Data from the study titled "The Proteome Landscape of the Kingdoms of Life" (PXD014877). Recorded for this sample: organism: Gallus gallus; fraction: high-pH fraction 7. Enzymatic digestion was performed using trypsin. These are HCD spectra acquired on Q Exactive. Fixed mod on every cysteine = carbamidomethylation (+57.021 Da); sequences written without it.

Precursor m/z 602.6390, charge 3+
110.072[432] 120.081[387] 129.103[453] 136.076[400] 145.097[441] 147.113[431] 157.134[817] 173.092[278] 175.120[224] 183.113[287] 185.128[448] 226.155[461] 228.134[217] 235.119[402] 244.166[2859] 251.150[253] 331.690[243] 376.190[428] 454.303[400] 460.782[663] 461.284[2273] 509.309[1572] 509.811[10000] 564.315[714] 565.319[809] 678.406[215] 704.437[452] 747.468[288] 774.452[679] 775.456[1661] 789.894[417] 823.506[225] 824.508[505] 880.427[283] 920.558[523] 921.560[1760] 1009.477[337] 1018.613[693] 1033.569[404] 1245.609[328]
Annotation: {"y1": 175.120, "y6": 880.427, "y7": 1009.477, "y9": 1245.609, "y12++": 789.894, "b2": 228.134, "immonium H": 110.072, "immonium Y": 136.076}
Candidates:
  LNPHVHVEYEWNLR (confidence 90%)
Cleavages seen: 5 of 13
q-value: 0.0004
Protein match: ArfGAP with SH3 domain, ankyrin repeat and PH domain 1 (ASAP1, A0A8V0XXM6)
Residues: 698-711
Organism: Gallus gallus
Order taken from the database: L1-N2, P3-V5, H6-V7, Y9-L13